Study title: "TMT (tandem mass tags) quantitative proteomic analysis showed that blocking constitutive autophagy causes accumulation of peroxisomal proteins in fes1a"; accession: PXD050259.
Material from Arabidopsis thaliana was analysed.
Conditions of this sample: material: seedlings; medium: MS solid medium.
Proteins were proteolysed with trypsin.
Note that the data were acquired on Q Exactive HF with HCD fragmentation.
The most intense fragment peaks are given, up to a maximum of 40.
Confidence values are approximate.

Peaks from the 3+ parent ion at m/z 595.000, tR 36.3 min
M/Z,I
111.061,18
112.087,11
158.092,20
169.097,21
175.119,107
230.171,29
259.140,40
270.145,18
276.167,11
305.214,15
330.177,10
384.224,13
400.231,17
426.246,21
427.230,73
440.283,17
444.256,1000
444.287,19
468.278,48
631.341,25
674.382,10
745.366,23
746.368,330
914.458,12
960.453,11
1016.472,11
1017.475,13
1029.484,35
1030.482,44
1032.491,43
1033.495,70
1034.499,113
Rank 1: (+304.21)-RNEDEVIDGK(+304.21) (low); else (+304.21)-SFLDRLDLQNTR via the M+1 peak (very low)
Different peptides fit this precursor.
Labelled peaks (best match): [(112.09, "immonium R-NH3"), (305.21, "cleaved tag")]